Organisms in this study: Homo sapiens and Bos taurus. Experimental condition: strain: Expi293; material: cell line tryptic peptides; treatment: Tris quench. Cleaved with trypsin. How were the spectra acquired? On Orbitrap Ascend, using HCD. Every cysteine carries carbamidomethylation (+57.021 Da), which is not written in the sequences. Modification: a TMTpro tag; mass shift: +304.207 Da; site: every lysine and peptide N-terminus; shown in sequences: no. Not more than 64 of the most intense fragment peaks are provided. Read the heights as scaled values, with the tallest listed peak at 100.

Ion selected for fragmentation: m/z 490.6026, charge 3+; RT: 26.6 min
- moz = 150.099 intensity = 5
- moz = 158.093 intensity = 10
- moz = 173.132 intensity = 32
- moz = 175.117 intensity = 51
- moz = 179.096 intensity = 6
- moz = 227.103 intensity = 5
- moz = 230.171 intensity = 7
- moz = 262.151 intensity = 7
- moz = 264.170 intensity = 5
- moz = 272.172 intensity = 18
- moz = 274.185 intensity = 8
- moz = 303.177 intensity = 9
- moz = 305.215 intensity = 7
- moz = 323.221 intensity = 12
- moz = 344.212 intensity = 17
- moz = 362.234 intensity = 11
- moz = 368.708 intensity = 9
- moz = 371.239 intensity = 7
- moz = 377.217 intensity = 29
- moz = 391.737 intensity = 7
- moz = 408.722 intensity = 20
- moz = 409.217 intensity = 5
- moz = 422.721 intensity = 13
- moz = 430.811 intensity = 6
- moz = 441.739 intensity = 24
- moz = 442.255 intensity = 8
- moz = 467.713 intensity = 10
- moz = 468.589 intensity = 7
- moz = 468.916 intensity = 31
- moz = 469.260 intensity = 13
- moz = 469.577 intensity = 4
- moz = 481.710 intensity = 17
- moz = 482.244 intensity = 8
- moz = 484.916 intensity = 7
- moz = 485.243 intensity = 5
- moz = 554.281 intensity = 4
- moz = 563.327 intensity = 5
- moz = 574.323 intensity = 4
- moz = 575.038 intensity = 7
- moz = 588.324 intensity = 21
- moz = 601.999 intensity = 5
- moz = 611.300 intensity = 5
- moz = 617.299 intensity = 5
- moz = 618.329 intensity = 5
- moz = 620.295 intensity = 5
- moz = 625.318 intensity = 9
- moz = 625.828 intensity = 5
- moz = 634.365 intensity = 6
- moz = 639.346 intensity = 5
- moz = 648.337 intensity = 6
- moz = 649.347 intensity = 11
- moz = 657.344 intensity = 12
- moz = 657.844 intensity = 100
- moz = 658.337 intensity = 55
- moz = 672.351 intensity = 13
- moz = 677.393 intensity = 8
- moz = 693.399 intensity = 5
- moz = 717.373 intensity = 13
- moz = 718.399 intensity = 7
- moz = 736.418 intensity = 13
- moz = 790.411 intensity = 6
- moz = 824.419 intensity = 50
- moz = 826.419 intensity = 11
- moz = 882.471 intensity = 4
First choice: GPEEPERPVR
ID confidence: very strong
Elemental formula: C57[13C]7H105N17[15N]2O20
Intensity explained: 26%
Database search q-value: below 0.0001
Source protein: Protein TASOR (TASOR, Q9UK61)
Protein positions: 88-97
Protein's organism: Homo sapiens
Precursor neutral mass: 1468.786 Da
Order taken from the database: P2-E3, P5-E6
Assignments: [(158.093, "y1-NH3"), (175.117, "y1"), (264.170, "y4^2"), (274.185, "y2"), (362.234, "b1"), (368.708, "y6-NH3^2"), (371.239, "y3"), (377.217, "y6^2"), (441.739, "y7^2"), (484.916, "p-NH3^3"), (588.324, "b3"), (639.346, "y5-NH3"), (648.337, "b9^2"), (717.373, "b4"), (736.418, "y6-NH3"), (882.471, "y7")]